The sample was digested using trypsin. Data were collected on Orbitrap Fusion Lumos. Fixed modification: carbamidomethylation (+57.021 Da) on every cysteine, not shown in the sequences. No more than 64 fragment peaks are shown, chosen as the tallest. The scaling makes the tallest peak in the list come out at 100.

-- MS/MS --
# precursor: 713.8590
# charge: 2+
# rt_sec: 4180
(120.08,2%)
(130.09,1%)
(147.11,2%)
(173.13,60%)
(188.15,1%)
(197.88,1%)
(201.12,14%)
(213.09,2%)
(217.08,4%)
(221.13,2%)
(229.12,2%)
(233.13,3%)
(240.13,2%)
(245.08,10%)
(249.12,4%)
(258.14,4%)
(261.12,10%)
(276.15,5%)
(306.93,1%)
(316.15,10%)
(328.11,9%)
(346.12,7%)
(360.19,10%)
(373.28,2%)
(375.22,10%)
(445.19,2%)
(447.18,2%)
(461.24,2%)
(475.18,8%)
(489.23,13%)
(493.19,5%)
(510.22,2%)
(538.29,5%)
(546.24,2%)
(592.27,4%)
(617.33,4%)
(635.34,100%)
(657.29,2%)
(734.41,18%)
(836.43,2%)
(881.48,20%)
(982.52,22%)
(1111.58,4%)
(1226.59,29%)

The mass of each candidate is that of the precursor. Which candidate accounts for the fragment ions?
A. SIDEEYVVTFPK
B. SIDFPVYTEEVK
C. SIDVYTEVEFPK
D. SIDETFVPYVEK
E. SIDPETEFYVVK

Answer: D

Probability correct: 99%
Fragment annotation: 635.34 [y5] | 173.13 [a2] | 1226.59 [y10] | 982.52 [y8] | 881.48 [y7] | 734.41 [y6] | 201.12 [b2] | 489.23 [int. PYVE] | 316.15 [b3] | 360.19 [int. VPY] | 261.12 [int. PY] | 375.22 [y3] | 245.08 [int. DE] | 328.11 [int. DET-H2O] | 346.12 [int. DET] | 276.15 [y2] | 538.29 [y4] | 493.19 [int. DETF] | 258.14 [y2-H2O] | 617.33 [y5-H2O] | 1111.58 [y9] | 217.08 [int. DE-CO] | 249.12 [int. TF] | 233.13 [int. PY-CO] | 147.11 [y1] | 229.12 [int. ID] | 546.24 [b5] | 120.08 [imm. F] | 445.19 [b4] | 221.13 [int. TF-CO] | 130.09 [y1-NH3]